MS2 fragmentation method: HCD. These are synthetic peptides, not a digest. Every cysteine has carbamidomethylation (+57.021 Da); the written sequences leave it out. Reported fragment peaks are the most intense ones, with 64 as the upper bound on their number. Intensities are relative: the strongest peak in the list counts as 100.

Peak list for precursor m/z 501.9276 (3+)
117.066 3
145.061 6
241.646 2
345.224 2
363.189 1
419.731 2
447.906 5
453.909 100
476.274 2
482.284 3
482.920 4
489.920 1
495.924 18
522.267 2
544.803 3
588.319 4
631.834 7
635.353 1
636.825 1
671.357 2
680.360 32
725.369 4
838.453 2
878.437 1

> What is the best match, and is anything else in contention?
GSPSSHLLGADHGLR
Estimated confidence: very strong
Other contenders: none in contention

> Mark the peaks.
y3 at 345.224, y4 at 482.284, y4²⁺ at 241.646, y7 at 725.369, y7²⁺ at 363.189, y8 at 838.453, y8²⁺ at 419.731, y9²⁺ at 476.274, y10²⁺ at 544.803, y11²⁺ at 588.319, y12²⁺ at 631.834, y13²⁺ at 680.360, y13³⁺ at 453.909, y14³⁺ at 482.920, b2 at 145.061, y13-H2O²⁺ at 671.357, a2 at 117.066, precursor-H2O³⁺ at 495.924, internal PSSHL at 522.267, internal PSSHLL at 635.353